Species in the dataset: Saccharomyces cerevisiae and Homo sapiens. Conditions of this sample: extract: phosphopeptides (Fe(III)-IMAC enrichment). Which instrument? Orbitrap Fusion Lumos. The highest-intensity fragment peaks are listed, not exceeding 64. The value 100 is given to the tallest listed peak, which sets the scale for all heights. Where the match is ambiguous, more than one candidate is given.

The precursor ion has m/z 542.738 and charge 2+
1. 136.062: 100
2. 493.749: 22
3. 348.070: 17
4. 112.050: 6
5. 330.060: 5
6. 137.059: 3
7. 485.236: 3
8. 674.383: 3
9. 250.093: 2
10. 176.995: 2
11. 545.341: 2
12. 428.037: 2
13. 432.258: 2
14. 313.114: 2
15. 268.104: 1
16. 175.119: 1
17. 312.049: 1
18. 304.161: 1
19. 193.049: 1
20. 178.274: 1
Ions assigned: 175.119 y1, 304.161 y2, 313.114 b3-H3PO4, 432.258 y3, 493.749 p-H3PO4++, 545.341 y4, 674.383 y5
Best candidate: S(+79.97)NEELKER - 99%
Modifications: phosphorylation on S1
Theoretical neutral mass: 1083.4598 Da
Matched intensity: 18%
Backbone bonds with an ion: 5 of 7
Observed mass: 1083.461 Da
Order not fixed by the main ion series: S1-E3